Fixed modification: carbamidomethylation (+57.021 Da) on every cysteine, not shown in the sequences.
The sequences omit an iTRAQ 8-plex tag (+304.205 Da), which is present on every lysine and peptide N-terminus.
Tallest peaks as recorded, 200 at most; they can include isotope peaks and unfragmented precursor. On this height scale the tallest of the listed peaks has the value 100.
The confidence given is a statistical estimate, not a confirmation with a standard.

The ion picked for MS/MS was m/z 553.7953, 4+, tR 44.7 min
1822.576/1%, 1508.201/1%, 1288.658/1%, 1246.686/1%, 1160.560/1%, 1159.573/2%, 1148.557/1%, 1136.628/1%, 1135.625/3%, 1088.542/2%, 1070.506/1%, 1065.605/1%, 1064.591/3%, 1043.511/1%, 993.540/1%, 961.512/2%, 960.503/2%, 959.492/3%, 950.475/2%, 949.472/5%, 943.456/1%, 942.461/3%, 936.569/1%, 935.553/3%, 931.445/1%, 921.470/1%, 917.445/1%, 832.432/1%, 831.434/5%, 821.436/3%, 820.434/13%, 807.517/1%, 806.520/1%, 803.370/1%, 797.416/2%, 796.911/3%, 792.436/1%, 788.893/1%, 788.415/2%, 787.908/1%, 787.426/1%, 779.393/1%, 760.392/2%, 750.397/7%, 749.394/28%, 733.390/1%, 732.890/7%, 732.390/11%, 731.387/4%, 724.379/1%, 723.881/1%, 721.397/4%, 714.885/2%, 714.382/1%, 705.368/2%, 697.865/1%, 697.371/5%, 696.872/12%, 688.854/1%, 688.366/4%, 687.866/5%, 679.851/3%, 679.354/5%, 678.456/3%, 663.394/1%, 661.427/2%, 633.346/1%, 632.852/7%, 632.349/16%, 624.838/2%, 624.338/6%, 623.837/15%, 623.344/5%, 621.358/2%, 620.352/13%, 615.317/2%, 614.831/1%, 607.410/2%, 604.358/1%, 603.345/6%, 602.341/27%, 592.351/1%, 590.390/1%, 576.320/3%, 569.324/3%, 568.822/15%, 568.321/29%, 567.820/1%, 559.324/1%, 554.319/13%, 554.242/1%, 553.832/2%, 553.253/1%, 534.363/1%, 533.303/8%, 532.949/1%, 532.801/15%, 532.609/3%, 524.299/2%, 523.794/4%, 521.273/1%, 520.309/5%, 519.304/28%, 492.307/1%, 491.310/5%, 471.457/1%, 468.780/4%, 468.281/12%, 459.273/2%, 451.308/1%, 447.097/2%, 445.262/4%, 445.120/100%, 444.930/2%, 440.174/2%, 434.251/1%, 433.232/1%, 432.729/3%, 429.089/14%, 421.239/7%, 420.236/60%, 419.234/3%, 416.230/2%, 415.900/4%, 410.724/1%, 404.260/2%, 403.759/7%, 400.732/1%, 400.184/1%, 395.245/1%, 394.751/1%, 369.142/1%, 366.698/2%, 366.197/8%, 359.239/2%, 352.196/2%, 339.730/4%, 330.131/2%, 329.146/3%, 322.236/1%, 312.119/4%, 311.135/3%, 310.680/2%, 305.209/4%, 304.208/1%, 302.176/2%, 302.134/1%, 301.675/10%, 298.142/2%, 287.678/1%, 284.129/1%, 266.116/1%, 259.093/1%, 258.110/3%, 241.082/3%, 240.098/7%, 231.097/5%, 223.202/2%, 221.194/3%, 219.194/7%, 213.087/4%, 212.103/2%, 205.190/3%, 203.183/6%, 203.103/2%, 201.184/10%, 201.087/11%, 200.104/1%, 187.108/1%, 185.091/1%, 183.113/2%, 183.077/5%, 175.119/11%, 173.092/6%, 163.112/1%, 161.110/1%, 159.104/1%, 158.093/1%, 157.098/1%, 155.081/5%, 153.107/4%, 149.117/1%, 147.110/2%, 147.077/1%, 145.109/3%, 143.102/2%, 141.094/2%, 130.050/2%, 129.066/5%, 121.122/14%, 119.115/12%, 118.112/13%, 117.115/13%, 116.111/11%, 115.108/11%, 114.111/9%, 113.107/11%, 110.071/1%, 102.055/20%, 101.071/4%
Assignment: DVTEAEQAEEQAKR (confident, 99%)
Theoretical neutral mass: 2211.1593 Da
Precursor mass error: -3.2 ppm
Backbone bonds with an ion: 13 of 13
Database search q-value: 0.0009
Protein match: Transducin beta-like protein 3 (Tbl3, Q5U2W5)
Position in protein: 634-647
Order not fixed by the main ion series: none
Assignments:
b1 420.24
y7²⁺ 568.32
b4 749.39
b2 519.30
b3-H2O 602.34
immonium E 102.06
y8²⁺ 632.35
y7²⁺ M+1 568.82
y8-NH3²⁺ 623.84
y6²⁺ 532.80
reporter 121.12
reporter 118.11
b3 620.35
reporter 117.12
b5 820.43
reporter 119.12
y9²⁺ 696.87
y5²⁺ 468.28
reporter 116.11
EA internal 201.09
y10²⁺ 732.39
y1 175.12
reporter 113.11
reporter 115.11
reporter 114.11
y6²⁺ M+1 533.30
b4 M+1 750.40
EQ-H2O internal 240.10
y10²⁺ M+1 732.89
y8²⁺ M+1 632.85
b1 M+1 421.24
y4²⁺ 403.76
b3-H2O M+1 603.35
EA-CO internal 173.09
y8-NH3²⁺ M+1 624.34
y8-H2O²⁺ 623.34
b6 949.47
b2 M+1 520.31
y9²⁺ M+1 697.37
EA-H2O internal 183.08
TE internal 231.10
a2 491.31
y9-H2O²⁺ 687.87
immonium Q 101.07
TE-H2O internal 213.09
y5²⁺ M+1 468.78
b4-H2O 731.39
y9-H2O²⁺ M+1 688.37
tag ion 305.21
y3²⁺ 339.73
y6-H2O²⁺ 523.79
a4 721.40
EAE-H2O internal 312.12
AEQ-H2O internal 311.14
y5 935.55
y6 1064.59
AEQ internal 329.15
EQ internal 258.11
y7²⁺ M+2 569.32
y3 678.46
b5 M+1 821.44
y11²⁺ 796.91
y7 1135.63
EE-H2O internal 241.08
b3 M+1 621.36
TE-CO internal 203.10
y4²⁺ M+1 404.26
y6-H2O²⁺ M+1 524.30
y11²⁺ M+1 797.42
y8-NH3²⁺ M+2 624.84
y2 607.41
b6 M+1 950.48
y5-H2O²⁺ 459.27
EAE internal 330.13
y3-NH3 661.43
y4-NH3²⁺ 395.25
y4 806.52
y10²⁺ M+2 733.39
y7 M+1 1136.63
y8²⁺ M+2 633.35
TEA internal 302.13
y2-NH3 590.39
y2²⁺ 304.21
a6 921.47
y6 M+1 1065.61
a3 592.35
y10-NH3²⁺ 723.88
y11-H2O²⁺ 787.91
y9²⁺ M+2 697.87
QA internal 200.10
y10-NH3²⁺ M+1 724.38
y4 M+1 807.52
y1-NH3 158.09
b3-H2O M+2 604.36
a5 792.44
b8 1148.56
a2 M+1 492.31
EE internal 259.09
y5 M+1 936.57
AEQA internal 400.18

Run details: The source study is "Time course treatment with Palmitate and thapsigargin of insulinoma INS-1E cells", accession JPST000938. Sample source (organism): Rattus rattus. Recorded for this sample: material: INS-1E insulinoma cells; strain: INS-1E. Proteolysis: trypsin. Which instrument and fragmentation? LTQ Orbitrap Velos and HCD.